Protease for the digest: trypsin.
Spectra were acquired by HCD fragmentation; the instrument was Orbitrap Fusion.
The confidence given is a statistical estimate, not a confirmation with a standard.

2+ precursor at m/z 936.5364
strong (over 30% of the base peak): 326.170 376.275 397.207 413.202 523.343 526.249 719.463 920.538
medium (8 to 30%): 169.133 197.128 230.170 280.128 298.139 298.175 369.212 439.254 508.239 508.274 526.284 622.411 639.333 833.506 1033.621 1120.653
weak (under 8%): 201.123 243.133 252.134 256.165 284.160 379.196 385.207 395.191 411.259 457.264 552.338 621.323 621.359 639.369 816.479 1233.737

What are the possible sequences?
[Acetyl]-ASPVELLSLSNPVFK[TMT6plex]
Match probability: 99%
Not ruled out: none

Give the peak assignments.
376.275 = y1, 523.343 = y2, 622.411 = y3, 719.463 = y4, 833.506 = y5, 920.538 = y6, 1033.621 = y7, 1120.653 = y8, 1233.737 = y9, 298.139 = b3, 397.207 = b4, 526.249 = b5, 639.333 = b6, 816.479 = y5-NH3, 280.128 = b3-H2O, 379.196 = b4-H2O, 508.239 = b5-H2O, 621.323 = b6-H2O, 369.212 = a4, 169.133 = int PV-CO, 197.128 = int PV, 201.123 = int LS, 243.133 = int EL, 284.160 = int SPV, 326.170 = int PVE, 413.202 = int SPVE, 439.254 = int PVEL, 552.338 = int PVELL, 639.369 = int PVELLS, 230.170 = tag ion